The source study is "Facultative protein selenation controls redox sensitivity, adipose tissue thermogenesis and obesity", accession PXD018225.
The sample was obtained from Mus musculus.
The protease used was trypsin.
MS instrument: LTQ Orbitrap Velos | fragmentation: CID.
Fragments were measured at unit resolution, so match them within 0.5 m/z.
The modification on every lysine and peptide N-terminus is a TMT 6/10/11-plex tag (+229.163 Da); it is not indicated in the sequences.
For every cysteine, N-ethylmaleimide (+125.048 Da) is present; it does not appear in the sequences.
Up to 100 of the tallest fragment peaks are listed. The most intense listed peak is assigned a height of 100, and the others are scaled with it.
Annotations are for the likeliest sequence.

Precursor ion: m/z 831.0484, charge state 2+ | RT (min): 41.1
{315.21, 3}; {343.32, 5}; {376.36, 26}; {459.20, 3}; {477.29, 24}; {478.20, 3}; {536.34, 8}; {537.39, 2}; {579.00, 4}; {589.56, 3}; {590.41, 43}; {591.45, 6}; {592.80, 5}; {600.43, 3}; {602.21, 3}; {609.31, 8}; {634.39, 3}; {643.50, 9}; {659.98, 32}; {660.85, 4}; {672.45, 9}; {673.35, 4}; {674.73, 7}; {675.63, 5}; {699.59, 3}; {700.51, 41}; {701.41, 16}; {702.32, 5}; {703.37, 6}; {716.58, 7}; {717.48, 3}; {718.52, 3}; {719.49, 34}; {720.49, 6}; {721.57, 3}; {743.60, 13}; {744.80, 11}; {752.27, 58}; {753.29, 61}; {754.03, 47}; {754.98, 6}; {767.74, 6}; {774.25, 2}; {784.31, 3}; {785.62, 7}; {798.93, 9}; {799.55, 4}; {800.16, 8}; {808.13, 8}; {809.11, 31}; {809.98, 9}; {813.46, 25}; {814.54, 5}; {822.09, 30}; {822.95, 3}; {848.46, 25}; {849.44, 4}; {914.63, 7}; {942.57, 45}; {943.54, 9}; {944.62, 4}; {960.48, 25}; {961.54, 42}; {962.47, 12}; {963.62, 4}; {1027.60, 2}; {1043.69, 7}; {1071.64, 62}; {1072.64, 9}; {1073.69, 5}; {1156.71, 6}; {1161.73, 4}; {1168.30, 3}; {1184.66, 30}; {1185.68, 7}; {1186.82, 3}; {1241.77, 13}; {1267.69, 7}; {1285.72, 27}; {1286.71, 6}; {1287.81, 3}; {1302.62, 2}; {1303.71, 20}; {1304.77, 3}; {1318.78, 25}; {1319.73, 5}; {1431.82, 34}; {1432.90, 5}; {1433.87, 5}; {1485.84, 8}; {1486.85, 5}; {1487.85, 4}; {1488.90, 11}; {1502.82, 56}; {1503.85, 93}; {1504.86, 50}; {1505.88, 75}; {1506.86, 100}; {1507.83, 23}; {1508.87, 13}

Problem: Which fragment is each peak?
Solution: a1+ (315.21), b1+ (343.32), y1+ (376.36), y2-H2O+ (459.20), y2+ (477.29), y2+ isotope (478.20), y3+ (590.41), y3+ isotope (591.45), b7++ (643.50), y7++ (659.98), a2+ (672.45), b2+ (700.51), y4+ (719.49), y4+ isotope (720.49), a3+ (785.62), b3+ (813.46), b3+ isotope (814.54), precursor-H2O++ (822.09), y5+ (848.46), y5+ isotope (849.44), a4+ (914.63), b4+ (942.57), y6+ (961.54), y6+ isotope (962.47), a5+ (1043.69), b5+ (1071.64), b5+ isotope (1072.64), a6+ (1156.71), b6+ (1184.66), b6+ isotope (1185.68), b7-H2O+ (1267.69), b7+ (1285.72), b7+ isotope (1286.71), y7+ (1318.78), y7+ isotope (1319.73)

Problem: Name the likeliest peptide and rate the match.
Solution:
1) LKLEELTK (prob. 0.99)

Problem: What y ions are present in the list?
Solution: y1, y2, y3, y4, y5, y6 and y7.

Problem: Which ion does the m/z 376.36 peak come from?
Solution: At m/z 376.36 the ion is y1+, which denotes the last residue (K), charge 1+.

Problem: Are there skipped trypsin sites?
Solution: 1 found, after K2.